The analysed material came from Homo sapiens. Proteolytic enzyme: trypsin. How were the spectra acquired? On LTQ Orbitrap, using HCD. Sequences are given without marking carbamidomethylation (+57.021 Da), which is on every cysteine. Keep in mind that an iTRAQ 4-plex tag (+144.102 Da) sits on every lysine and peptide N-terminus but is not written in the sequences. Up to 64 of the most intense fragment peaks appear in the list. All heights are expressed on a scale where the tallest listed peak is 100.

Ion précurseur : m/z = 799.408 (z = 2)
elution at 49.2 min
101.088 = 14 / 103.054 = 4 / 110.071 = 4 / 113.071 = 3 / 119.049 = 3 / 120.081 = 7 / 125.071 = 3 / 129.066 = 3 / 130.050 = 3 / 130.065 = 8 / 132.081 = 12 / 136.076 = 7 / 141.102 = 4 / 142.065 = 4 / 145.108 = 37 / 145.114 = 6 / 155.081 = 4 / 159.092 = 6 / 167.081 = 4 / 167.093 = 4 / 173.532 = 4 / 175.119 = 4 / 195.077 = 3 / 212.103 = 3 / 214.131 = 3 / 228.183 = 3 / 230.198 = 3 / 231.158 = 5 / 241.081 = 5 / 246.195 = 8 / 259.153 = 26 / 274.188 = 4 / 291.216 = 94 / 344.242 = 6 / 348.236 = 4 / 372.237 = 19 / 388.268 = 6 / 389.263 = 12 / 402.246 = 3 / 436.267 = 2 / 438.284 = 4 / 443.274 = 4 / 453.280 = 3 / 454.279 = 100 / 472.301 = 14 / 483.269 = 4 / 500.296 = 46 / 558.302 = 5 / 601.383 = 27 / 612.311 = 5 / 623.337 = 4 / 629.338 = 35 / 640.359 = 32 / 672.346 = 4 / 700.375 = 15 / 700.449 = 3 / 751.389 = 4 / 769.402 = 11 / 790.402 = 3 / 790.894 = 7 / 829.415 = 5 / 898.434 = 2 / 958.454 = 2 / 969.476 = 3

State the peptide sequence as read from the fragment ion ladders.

Precursor m/z 799.408, charge 2+, neutral mass 1596.801 Da.

y fragments, read from the C-terminus, starting with one water and one proton (19.018):
y1 291.216: +272.198 = K(+144.10)
y2 454.279: +163.063 = Y
y3 640.359: +186.080 = W
y4 769.402: +129.043 = E
y6 969.476: +200.074 = a mass that would fit A + E
How far from the last y ion to MH+? 628.33 = a stretch that the mass alone does not identify

b ions read from the N-terminal end; the starting point is a proton (1.007):
b1 259.153: +258.146 = N with the terminal +144.10
b2 372.237: +113.084 = L/I
b3 500.296: +128.059 = Q
b4 629.338: +129.042 = E
b5 700.375: +71.037 = A
b6 829.415: +129.040 = E
b7 958.454: +129.039 = E
From the final b ion to the full peptide (MH+, water subtracted): 621.34 = a stretch that the mass alone does not identify

The peptide matched here is NLQEAEEWYK; its mass is calculated as 1596.803 Da. Note that the steps do not separate L from I.

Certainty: 99%
What each peak is: 454.28 = y2 | 291.22 = y1 | 500.30 = b3 | 145.11 = intact tag | 629.34 = b4 | 640.36 = y3 | 259.15 = b1 | 372.24 = b2 | 700.38 = b5 | 472.30 = a3 | 769.40 = y4 | 136.08 = imm(Y) | 790.89 = parent-NH3 2+ | 344.24 = a2 | 159.09 = imm(W) | 231.16 = a1 | 829.42 = b6 | 612.31 = b4-NH3 | 483.27 = b3-NH3 | 274.19 = y1-NH3 | 623.34 = y3-NH3 | 751.39 = y4-H2O | 969.48 = y6 | 790.40 = parent-H2O 2+ | 436.27 = y2-H2O | 958.45 = b7